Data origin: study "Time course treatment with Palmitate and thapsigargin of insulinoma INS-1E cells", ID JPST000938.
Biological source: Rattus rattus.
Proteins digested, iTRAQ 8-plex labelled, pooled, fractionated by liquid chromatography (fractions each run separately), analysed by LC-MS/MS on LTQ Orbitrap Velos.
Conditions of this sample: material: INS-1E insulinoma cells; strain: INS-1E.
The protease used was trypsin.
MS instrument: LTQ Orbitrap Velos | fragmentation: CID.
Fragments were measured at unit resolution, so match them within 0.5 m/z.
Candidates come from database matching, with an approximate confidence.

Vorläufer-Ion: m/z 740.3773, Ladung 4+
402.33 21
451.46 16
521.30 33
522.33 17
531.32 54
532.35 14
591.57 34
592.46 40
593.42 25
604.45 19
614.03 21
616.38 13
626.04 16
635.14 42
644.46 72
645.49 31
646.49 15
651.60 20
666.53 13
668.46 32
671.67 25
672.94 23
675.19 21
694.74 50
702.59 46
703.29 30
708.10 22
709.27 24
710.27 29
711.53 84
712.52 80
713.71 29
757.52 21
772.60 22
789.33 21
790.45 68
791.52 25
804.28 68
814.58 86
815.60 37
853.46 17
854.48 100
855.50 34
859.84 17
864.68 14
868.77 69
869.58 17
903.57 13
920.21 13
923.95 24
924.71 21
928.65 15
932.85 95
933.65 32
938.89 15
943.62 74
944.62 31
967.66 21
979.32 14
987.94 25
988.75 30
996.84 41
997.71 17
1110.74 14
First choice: (itraq8)-SEM(ox)ADLQQEHQREIEGLLENIR (almost certain)
Molecular formula: C116[13C]7H204N37[15N]O44S; Calculated mass: 2957.4820 Da; Share of listed intensity explained: 48%; Bonds covered: 15 of 21; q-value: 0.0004; Measured neutral mass: 2957.480 Da; Order not fixed by the main ion series: S1-E2, H10-Q11, R12-I14, N20-R22
Fragment annotation: 402.33 = y3+ | 531.32 = y4+ | 644.46 = y5+ | 757.52 = y6+ | 814.58 = y7+ | 943.62 = y8+ | 671.67 = y11++ | 804.28 = y13++ | 868.77 = y14++ | 932.85 = y15++ | 996.84 = y16++ | 702.59 = y17+++ | 1110.74 = y18++ | 521.30 = b2+ | 668.46 = b3+ | 854.48 = b5+ | 967.66 = b6+ | 532.35 = y4+ isotope | 645.49 = y5+ isotope | 815.60 = y7+ isotope | 855.50 = b5+ isotope | 944.62 = y8+ isotope